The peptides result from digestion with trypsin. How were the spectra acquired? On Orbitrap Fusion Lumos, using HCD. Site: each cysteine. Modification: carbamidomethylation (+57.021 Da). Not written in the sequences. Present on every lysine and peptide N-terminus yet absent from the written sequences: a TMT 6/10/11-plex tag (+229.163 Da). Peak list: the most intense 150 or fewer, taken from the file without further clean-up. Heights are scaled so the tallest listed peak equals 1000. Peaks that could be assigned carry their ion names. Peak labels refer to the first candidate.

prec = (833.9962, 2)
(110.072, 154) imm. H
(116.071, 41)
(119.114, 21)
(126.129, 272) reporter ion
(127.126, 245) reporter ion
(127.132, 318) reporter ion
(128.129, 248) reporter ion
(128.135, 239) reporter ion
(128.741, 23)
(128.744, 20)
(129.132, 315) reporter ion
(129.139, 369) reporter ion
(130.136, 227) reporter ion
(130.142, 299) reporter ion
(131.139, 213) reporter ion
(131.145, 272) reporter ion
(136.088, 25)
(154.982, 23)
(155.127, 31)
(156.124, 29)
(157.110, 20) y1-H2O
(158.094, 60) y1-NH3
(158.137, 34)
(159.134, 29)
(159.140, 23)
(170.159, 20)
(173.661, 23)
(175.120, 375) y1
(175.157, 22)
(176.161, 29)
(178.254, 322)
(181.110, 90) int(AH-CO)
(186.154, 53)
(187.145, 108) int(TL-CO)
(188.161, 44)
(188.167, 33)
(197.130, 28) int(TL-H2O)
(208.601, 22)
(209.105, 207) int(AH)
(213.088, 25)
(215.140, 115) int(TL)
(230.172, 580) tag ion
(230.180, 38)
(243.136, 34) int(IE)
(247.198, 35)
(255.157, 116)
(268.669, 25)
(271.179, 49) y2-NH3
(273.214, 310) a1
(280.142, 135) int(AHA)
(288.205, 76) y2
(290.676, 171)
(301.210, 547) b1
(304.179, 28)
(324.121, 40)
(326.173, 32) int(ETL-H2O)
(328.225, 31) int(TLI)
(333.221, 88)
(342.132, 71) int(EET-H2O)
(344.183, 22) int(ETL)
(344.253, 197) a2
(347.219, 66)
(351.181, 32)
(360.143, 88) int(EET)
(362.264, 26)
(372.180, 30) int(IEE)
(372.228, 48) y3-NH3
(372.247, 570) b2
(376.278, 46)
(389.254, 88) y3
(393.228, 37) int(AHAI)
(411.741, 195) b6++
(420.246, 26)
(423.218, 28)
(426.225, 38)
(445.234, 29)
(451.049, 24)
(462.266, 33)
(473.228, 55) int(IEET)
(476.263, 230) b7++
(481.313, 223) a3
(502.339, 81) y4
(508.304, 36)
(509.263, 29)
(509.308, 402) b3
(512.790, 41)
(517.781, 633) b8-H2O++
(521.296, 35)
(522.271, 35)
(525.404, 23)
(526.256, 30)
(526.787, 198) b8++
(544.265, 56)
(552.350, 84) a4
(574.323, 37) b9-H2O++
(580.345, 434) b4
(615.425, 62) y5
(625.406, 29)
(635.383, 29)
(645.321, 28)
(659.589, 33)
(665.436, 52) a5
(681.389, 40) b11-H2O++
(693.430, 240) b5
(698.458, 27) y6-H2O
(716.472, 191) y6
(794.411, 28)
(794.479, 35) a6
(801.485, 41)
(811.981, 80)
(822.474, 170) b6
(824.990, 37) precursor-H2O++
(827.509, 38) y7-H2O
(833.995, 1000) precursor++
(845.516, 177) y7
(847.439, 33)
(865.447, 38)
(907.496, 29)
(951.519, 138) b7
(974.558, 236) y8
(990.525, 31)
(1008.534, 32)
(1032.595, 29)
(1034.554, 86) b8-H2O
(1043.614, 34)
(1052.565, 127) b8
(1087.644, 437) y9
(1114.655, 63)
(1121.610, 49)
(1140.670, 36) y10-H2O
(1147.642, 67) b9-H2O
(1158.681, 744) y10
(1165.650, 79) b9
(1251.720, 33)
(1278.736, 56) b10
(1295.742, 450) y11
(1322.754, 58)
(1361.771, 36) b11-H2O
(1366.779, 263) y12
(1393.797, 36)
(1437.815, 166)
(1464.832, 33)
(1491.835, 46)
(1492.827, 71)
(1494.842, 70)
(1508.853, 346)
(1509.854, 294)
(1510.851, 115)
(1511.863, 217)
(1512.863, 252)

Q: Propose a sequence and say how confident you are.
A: AAHAIEETLITIR
Conf.: 99%

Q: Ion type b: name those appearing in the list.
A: b1, b2, b3, b4, b5, b6, b7, b8, b9 and b10.

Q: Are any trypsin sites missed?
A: Missed sites: 0.